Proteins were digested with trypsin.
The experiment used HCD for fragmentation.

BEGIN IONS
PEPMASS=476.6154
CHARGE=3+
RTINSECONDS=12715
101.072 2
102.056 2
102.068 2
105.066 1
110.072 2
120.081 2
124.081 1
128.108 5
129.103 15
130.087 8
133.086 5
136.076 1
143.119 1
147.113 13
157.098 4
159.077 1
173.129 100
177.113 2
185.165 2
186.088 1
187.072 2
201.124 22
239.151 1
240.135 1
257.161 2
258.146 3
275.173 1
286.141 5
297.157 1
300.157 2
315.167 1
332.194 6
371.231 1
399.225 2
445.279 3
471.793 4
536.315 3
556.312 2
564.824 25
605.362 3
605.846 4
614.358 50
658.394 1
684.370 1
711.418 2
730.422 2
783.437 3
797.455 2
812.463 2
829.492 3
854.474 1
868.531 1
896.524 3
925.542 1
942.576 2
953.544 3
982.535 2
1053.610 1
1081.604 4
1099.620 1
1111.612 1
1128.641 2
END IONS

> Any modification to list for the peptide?
No, none.

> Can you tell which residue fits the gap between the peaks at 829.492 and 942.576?
Taking the difference yields 113.084, in agreement with leucine or isoleucine (L/I), residue mass 113.084.

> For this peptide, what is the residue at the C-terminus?
K, that is, lysine.

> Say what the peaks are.
ion	m/z
y1	147.113
y2	275.173
y3	332.194
y4	445.279
y6	730.422
y7	829.492
y8	942.576
y8^2	471.793
y9^2	536.315
y10	1128.641
y10^2	564.824
y11^2	614.358
b2	201.124
y1-H2O	129.103
y1-NH3	130.087
y2-H2O	257.161
y2-NH3	258.146
y3-NH3	315.167
y5-H2O	556.312
y7-NH3	812.463
y8-NH3	925.542
y9-H2O	1053.610
y10-NH3	1111.612
y11-NH3^2	605.846
a2	173.129
internal VG	157.098
internal GE-CO	159.077
internal GQ	186.088
internal GE	187.072
internal VGE	286.141
internal GEI	300.157
internal IVGE	399.225
imm. Q	101.072
imm. E	102.056

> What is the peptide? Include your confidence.
SIVGEIVREIGQK
How sure: 0.99

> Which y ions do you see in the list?
y1, y2, y3, y4, y6, y7, y8, y9, y10 and y11.

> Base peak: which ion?
The m/z 173.129 peak is a2, meaning the first 2 residues (SI), charge 1+, minus CO.